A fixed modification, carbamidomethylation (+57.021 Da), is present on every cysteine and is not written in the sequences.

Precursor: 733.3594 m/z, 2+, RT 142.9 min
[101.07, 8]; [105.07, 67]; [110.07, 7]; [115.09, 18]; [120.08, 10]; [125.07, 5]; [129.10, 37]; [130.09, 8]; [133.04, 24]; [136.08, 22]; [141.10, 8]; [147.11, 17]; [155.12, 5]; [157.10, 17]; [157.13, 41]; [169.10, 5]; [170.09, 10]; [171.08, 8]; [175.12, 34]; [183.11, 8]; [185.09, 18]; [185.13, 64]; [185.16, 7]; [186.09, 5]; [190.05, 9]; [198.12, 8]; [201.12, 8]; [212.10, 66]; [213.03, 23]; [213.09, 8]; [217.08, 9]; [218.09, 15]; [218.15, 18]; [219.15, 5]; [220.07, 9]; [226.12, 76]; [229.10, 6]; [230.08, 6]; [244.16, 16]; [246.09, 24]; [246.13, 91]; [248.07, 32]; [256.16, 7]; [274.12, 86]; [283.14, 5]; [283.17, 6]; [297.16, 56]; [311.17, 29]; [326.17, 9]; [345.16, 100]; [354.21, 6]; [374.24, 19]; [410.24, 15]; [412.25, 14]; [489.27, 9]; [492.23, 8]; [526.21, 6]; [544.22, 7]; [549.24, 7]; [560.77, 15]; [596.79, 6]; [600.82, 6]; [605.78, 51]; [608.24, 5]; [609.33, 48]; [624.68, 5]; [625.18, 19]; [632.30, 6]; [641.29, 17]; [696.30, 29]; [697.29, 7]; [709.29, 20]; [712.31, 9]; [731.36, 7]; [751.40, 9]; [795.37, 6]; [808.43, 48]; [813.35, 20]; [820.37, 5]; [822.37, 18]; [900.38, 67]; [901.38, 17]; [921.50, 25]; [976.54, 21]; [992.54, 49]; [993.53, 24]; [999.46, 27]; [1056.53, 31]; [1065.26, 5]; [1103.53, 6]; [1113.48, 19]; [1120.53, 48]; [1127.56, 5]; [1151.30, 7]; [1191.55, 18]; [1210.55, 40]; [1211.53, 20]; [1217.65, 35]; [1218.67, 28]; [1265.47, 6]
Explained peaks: y1 +R = 175.12 | y4 +CVD = 549.24 | y5 +Y = 712.31 | y6 +T = 813.35 | y7 +S = 900.38 | y8 +V = 999.46 | y9 +N = 1113.48 | y10 +P = 1210.55 | y10++ = 605.78 | y11++ +A = 641.29 | b2 +AI = 185.13 | b3 +A = 256.16 | y11-H2O++ = 632.30 | a2 = 157.13 | int. APN = 283.14 | int. PNV = 311.17 | imm C(cam) = 133.04 | imm Y = 136.08
Potential peptides:
1. AIAPNVSTYCVDR (very high, 99%)
Modifications: only the fixed ones
Elemental formula: C62H100N18O21S
Bond coverage: 9 of 12
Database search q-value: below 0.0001
Protein match: Chromatin-remodeling ATPase INO80 (TRIADDRAFT_61248, B3SAG2)
Residues: 958-970
Precursor neutral mass: 1464.704 Da
Residues the ladder does not order: A1-I2, C10-D12

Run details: The biological material was derived from Trichoplax sp. H2. The sample: material: whole animals. The digesting enzyme was trypsin. The measurements used Q Exactive as the mass spectrometer and HCD for fragmentation.